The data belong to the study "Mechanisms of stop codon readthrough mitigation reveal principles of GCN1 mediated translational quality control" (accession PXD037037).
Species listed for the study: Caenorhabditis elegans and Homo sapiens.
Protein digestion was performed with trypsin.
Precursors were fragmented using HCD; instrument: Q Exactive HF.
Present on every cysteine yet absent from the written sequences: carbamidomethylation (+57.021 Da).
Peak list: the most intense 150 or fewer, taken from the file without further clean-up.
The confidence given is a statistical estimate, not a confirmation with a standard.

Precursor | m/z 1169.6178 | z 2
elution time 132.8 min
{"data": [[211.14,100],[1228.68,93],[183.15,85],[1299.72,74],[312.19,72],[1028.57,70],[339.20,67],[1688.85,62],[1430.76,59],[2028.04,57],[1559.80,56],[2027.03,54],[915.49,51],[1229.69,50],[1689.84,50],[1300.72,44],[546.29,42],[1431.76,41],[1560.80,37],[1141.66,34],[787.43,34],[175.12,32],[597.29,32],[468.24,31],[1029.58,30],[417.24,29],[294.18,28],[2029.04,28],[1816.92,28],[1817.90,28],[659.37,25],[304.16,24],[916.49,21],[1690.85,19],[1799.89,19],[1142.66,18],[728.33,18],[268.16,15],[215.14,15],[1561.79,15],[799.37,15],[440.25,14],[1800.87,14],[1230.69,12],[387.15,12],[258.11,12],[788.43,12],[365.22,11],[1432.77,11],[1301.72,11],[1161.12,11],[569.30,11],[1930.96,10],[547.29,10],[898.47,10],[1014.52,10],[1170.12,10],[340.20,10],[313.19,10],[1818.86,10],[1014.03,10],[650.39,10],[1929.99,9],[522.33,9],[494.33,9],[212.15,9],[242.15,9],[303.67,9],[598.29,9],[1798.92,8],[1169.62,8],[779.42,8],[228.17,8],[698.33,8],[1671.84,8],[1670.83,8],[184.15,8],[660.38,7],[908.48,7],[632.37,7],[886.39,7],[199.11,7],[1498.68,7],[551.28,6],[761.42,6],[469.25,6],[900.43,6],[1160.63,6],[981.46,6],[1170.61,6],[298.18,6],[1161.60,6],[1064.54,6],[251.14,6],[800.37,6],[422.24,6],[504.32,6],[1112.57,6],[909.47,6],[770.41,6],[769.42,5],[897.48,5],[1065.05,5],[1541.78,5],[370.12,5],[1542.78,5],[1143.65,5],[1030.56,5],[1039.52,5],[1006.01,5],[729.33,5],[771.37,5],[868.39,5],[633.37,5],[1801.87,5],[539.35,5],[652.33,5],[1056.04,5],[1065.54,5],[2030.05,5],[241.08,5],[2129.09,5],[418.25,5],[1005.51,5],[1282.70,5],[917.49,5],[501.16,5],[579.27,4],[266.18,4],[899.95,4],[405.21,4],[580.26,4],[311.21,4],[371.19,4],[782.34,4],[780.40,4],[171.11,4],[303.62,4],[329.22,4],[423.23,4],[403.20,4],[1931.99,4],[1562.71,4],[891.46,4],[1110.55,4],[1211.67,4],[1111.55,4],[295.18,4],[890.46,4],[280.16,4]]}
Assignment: PLTPLQEEMASLLQQIEIER
Est. probability: 99%
Theoretical neutral mass: 2337.2250 Da
Precursor mass error: -1.7 ppm
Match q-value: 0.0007
Species: Homo sapiens
Precursor neutral mass: 2337.221 Da
Assigned peaks:
b2 211.14
y10 1228.68
a2 183.15
y11 1299.72
b3 312.19
y8 1028.57
int(PLQ) 339.20
y14 1688.85
y12 1430.76
y17 isotope 2028.04
y13 1559.80
y17 2027.03
y7 915.49
y10 isotope 1229.69
y14 isotope 1689.84
y11 isotope 1300.72
y4 546.29
y12 isotope 1431.76
y13 isotope 1560.80
y9 1141.66
y6 787.43
y1 175.12
int(PLQEE) 597.29
int(PLQE) 468.24
y8 isotope 1029.58
y3 417.24
b3-H2O 294.18
y17 2nd isotope 2029.04
y15 1816.92
y5 659.37
y2 304.16
y7 isotope 916.49
y14 2nd isotope 1690.85
y15-NH3 1799.89
y9 isotope 1142.66
int(PLQEEM) 728.33
int(LT) 215.14
int(TPLQ) 440.25
y10 2nd isotope 1230.69
int(QEE) 387.15
int(QE) 258.11
y6 isotope 788.43
y12 2nd isotope 1432.77
y11 2nd isotope 1301.72
parent-NH3^2 1161.12
y4 isotope 547.29
y7-NH3 898.47
y17^2 isotope 1014.52
parent^2 isotope 1170.12
int(PLQ) isotope 340.20
b3 isotope 313.19
y17^2 1014.03
b6 650.39
y16 1929.99
b5 522.33
a5 494.33
b2 isotope 212.15
int(LQ) 242.15
int(PLQEE) isotope 598.29
y15-H2O 1798.92
parent^2 1169.62
b7 779.42
y14-H2O isotope 1671.84
y14-H2O 1670.83
a2 isotope 184.15
b8 908.48
b6-H2O 632.37
int(TP) 199.11
b7-H2O 761.42
int(PLQE) isotope 469.25
y15-NH3^2 900.43
y18^2 1064.54
b5-H2O 504.32
y19-NH3^2 1112.57
y6-NH3 770.41
y6-H2O 769.42
y7-H2O 897.48
y18^2 isotope 1065.05
y13-H2O 1541.78
y13-H2O isotope 1542.78
b9 1039.52
y17-NH3^2 isotope 1006.01
int(PLQEEM) isotope 729.33
y17 3rd isotope 2030.05
y3 isotope 418.25
y17-NH3^2 1005.51
y11-NH3 1282.70
y7 2nd isotope 917.49
y15-H2O^2 899.95
int(LQE) 371.19
y13^2 780.40
int(TP-CO) 171.11
int(MASL) 403.20
b8-H2O isotope 891.46
b10 1110.55
y10-NH3 1211.67
b10 isotope 1111.55
b3-H2O isotope 295.18
b8-H2O 890.46